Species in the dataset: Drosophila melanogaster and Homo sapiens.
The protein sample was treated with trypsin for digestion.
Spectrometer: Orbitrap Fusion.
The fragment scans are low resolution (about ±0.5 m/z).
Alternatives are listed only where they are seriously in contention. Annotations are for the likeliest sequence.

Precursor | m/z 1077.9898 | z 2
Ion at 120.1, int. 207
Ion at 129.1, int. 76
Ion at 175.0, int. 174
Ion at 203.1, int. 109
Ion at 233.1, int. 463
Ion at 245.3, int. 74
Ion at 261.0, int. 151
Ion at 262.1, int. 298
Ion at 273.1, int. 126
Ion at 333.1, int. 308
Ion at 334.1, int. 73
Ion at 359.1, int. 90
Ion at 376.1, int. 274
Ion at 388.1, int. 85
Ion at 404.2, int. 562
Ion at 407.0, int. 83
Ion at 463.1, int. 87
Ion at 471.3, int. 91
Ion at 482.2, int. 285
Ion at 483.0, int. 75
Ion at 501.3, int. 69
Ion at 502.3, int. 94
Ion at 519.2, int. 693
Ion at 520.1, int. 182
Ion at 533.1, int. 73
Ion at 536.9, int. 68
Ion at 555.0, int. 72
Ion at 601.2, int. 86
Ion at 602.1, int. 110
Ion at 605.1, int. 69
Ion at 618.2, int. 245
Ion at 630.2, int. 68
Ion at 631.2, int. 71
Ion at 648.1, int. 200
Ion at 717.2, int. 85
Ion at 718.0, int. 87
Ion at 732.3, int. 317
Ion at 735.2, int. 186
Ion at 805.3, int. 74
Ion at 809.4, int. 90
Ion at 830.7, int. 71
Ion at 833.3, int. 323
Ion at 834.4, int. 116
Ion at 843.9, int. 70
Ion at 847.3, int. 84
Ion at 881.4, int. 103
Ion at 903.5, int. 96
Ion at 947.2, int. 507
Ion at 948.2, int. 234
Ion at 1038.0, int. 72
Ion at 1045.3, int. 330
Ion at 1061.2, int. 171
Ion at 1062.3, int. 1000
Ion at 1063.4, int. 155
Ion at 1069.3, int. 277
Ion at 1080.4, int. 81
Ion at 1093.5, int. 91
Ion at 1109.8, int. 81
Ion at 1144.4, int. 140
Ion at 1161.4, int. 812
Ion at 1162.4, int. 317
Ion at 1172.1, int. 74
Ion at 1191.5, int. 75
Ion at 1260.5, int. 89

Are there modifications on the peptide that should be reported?
Yes. To report: carbamidomethylation on C8.

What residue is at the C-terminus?
Arginine, written R.

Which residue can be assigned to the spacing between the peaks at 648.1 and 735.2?
Gap 87.1: serine (S), residue mass 87.0.

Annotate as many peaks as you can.
y1 175.0
a2 233.1
b2 261.0
y2 262.1
y3 333.1
b3 376.1
y4 404.2
b4 463.1
y5-H2O 501.3
y5 519.2
b5 520.1
y6-NH3 601.2
y6 618.2
b6-H2O 630.2
b6-NH3 631.2
b6 648.1
b7-H2O 717.2
y7 732.3
b7 735.2
y15-H2O²⁺ 809.4
y8 833.3
y8 13C 834.4
y16²⁺ 847.3
y17-H2O²⁺ 881.4
y9 947.2
y9 13C 948.2
y10-NH3 1045.3
y10 1062.3
y10 13C 1063.4
b10 1093.5
y11-NH3 1144.4
y11 1161.4
y11 13C 1162.4
b11-NH3 1191.5
y12 1260.5

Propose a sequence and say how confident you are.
{"FLDSGQSC[Carbamidomethyl]VVDNTNVDAASR": "near certain, 99%"}